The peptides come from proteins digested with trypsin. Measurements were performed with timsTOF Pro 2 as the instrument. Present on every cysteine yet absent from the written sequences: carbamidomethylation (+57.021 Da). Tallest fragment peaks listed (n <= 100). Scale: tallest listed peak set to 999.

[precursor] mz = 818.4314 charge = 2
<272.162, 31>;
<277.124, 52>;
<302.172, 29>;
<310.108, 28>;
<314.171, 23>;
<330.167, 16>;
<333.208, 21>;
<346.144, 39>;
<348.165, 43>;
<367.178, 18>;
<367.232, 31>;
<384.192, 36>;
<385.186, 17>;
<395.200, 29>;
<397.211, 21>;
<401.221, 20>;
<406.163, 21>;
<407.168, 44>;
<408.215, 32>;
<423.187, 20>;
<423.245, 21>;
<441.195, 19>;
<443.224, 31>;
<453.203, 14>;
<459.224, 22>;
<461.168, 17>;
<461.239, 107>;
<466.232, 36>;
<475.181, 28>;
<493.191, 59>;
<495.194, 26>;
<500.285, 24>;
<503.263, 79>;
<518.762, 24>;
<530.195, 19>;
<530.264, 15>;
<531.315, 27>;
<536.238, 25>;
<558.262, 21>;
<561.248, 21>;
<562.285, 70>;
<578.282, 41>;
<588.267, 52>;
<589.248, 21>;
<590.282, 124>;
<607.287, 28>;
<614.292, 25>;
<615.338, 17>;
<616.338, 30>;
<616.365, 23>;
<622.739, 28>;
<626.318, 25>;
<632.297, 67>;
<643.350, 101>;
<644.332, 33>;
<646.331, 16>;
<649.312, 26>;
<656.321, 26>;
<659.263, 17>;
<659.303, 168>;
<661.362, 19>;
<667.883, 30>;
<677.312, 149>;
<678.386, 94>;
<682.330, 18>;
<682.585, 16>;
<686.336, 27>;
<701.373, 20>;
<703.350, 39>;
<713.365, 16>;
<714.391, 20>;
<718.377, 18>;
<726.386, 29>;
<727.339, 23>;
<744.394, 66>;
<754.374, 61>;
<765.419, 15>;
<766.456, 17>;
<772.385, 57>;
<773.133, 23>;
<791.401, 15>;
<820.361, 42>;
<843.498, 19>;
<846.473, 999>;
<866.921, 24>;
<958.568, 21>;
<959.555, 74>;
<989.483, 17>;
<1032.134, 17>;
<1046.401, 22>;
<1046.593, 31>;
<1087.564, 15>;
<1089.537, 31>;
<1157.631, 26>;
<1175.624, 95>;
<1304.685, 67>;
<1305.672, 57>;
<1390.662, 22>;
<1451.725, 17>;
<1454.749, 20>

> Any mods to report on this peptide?
No, nothing to report.

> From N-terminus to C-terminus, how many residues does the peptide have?
15 residues.

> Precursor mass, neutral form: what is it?
(m/z − 1.00728) × 2 = 1634.848 Da.

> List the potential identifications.
1. ALFEESIPAFDVLGK (confidence 0.99)

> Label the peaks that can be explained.
mz,ion
330.17,internal-ESI
406.16,internal-FEE
443.22,b(4)-H2O
461.24,b(4)
493.19,internal-FEES
530.26,internal-PAFDV
531.32,y(5)
562.29,a(5)
590.28,b(5)
643.35,internal-PAFDVL
644.33,y(12)-NH3^2+
659.30,b(6)-H2O
661.36,y(6)-NH3
677.31,b(6)
678.39,y(6)
726.39,y(13)^2+
772.39,b(7)-H2O
846.47,y(8)
959.56,y(9)
1046.59,y(10)
1087.56,b(10)-H2O
1157.63,y(11)-H2O
1175.62,y(11)
1304.69,y(12)
1451.73,y(13)

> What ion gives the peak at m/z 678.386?
It is y(6) at m/z 678.386: the last 6 residues (FDVLGK), charge 1+.

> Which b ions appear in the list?
b4, b5 and b6.

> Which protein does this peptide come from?
Glyoxylate/succinic semialdehyde reductase 1 (GLYR1, Q9LSV0), residues 141 to 155 (other genes whose proteins hold it: 2).

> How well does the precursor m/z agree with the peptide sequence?
Theory gives m/z 818.4351; the error is then -4.5 ppm.